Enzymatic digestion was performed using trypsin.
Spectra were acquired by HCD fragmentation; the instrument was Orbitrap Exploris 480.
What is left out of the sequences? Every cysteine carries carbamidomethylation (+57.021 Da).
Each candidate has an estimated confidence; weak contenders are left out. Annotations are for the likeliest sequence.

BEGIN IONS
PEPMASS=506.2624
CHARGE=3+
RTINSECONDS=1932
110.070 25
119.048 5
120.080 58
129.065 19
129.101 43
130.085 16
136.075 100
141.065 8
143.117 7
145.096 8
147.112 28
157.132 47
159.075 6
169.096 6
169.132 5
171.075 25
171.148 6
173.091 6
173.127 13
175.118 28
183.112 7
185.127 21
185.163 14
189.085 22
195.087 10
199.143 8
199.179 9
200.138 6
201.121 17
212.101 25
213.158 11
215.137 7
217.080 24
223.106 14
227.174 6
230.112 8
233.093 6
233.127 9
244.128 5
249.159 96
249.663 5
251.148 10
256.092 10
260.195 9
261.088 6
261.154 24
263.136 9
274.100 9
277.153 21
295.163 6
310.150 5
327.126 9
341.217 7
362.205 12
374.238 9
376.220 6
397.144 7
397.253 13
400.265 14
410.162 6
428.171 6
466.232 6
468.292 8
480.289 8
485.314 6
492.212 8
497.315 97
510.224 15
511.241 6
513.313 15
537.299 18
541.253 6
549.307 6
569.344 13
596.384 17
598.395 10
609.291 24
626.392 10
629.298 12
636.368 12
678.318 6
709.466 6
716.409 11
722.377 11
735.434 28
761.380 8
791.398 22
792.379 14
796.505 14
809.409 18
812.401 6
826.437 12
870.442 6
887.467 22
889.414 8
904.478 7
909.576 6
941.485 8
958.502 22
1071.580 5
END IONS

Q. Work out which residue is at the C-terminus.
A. Lysine, written K.

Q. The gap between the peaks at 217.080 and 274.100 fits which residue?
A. Taking the difference yields 57.020, in agreement with glycine (G), residue mass 57.021.

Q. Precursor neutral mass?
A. Result 1515.765 Da; calc: (m/z − 1.00728) × 3.

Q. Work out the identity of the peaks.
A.
immonium H 110.070
immonium F 120.080
y1-H2O 129.101
y1-NH3 130.085
y1 147.112
a2 189.085
int. GTA-H2O 212.101
b2 217.080
int. GTA 230.112
b3-H2O 256.092
y2 260.195
b3 274.100
int. TAH 310.150
y3 397.253
b5-H2O 428.171
y4 468.292
b6-H2O 541.253
y5 569.344
b13^2 629.298
y6 716.409
y8-NH3 870.442
y8 887.467
y9-NH3 941.485
y9 958.502
y10 1071.580

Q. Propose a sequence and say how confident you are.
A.
1) TDGTALAGNFTAHLK (99%)
Probably co-isolated: GHDSIVLSLVPPKR (3+, m/z 506.63): y1 175.118, b2 195.087, b4 397.144, y3 400.265, y4 497.315, b5 510.224, y5 596.384, b6 609.291, y6 709.466, b7 722.377, b8 809.409, y8 909.576